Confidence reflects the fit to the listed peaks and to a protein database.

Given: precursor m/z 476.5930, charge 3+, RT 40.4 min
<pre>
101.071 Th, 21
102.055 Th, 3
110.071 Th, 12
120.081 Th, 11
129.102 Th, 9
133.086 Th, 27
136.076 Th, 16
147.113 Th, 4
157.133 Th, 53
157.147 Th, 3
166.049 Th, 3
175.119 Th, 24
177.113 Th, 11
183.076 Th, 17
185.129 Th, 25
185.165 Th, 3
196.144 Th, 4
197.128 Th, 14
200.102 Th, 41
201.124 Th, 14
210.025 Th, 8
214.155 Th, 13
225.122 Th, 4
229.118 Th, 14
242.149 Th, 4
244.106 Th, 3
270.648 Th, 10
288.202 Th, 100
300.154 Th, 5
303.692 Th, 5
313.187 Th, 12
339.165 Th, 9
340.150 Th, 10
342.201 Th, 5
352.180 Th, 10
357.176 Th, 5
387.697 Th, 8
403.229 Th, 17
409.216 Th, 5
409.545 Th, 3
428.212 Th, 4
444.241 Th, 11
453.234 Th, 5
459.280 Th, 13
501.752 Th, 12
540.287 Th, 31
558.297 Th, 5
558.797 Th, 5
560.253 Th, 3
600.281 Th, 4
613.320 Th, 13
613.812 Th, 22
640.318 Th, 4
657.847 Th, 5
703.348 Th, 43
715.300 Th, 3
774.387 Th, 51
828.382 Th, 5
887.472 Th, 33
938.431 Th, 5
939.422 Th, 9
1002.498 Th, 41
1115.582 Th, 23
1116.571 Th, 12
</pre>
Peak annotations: 101.071 = imm(Q); 110.071 = imm(H); 136.076 = imm(Y); 157.133 = a2; 175.119 = y1; 185.129 = b2; 200.102 = internal-AQ; 201.124 = internal-LD-28; 214.155 = internal-QL-28; 229.118 = internal-LD; 242.149 = internal-QL; 270.648 = y4^2; 288.202 = y2; 300.154 = internal-DLA; 313.187 = b3; 342.201 = internal-LDL; 352.180 = y5^2; 357.176 = internal-QLD; 387.697 = y6^2; 403.229 = y3; 428.212 = internal-AQLD; 444.241 = y7^2; 501.752 = y8^2; 540.287 = y4; 558.297 = y9^2; 558.797 = y9^2+i; 613.320 = y10-18^2; 613.812 = y10-17^2; 657.847 = y11^2; 703.348 = y5; 774.387 = y6; 887.472 = y7; 1002.498 = y8; 1115.582 = y9
Peptide matches:
1) IAQLDLAYHDIR (high)
Modified residues: none | Formula: C64H102N18O19 | Error: +0.2 ppm | Intensity explained: 76% | Bonds covered: 11 of 11 | Protein's organism: Amycolatopsis mediterranei | Neutral mass: 1426.757 Da

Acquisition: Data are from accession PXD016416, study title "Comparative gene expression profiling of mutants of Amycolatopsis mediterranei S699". The specimen is from Amycolatopsis mediterranei S699. The sample: material: cells. Protease used: trypsin. The instrument was Q Exactive.